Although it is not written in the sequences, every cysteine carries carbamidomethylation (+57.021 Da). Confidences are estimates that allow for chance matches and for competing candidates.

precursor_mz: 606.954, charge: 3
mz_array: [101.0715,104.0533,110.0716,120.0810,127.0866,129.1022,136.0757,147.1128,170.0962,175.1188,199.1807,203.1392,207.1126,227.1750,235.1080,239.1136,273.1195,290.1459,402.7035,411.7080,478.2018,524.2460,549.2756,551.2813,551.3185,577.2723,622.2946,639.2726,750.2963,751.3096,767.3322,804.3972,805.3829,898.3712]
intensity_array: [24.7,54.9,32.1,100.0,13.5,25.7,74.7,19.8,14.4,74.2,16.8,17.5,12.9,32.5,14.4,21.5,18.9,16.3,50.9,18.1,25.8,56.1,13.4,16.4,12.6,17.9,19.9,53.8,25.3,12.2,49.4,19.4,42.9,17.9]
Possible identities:
1. QQTHVLDVMQDSFDR, probability 0.99
PTMs: none | Monoisotopic mass: 1817.8366 Da | Backbone bonds with an ion: 7 of 14 | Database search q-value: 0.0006 | Observed mass: 1817.840 Da
Interpreted peaks: 175.1188 y1 +R | 290.1459 y2 +D | 524.2460 y4 +SF | 639.2726 y5 +D | 767.3322 y6 +Q | 898.3712 y7 +M | 411.7080 b7++ | 273.1195 y2-NH3 | 239.1136 b2-H2O | 478.2018 b4-NH3 | 577.2723 b5-NH3 | 804.3972 b7-H2O | 805.3829 b7-NH3 | 402.7035 b7-H2O++ | 101.0715 a1 | 207.1126 internal SF-CO | 235.1080 internal SF | 104.0533 Imm-M | 110.0716 Imm-H | 120.0810 Imm-F

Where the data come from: Sample origin: Equus caballus. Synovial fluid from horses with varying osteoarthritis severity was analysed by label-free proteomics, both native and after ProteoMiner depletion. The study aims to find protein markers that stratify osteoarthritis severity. Conditions of this sample: material: synovial fluid; extract: ProteoMiner depleted. The enzyme used for digestion was trypsin. Measured on Q Exactive.